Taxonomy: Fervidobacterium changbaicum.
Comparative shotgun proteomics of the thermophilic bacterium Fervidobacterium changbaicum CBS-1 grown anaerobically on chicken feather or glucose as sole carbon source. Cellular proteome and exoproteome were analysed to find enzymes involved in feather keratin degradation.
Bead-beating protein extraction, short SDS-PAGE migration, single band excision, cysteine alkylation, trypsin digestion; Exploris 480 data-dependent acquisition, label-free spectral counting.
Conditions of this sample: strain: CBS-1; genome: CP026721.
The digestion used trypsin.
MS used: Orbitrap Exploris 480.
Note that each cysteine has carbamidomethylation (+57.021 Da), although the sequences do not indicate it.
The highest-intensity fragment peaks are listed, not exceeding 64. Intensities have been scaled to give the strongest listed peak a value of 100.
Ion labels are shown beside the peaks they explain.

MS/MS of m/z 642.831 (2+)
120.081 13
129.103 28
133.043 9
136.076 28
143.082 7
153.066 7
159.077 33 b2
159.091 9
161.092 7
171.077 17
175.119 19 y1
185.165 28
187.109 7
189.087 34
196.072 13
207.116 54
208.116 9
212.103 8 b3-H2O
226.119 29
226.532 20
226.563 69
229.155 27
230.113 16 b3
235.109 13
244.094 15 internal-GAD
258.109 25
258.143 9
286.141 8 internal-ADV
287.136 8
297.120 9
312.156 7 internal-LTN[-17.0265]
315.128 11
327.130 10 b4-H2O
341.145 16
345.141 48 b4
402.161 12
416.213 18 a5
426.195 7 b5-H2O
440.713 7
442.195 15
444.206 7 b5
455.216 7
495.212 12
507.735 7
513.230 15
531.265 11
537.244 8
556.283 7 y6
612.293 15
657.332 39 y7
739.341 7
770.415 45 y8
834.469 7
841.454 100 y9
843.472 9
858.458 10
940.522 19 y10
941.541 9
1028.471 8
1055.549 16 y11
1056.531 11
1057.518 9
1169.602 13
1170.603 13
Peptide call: TGADVALTN[-17.0265]GGGIR
Reliability: moderate, 70%
Other candidates: something else (very weak, 30%)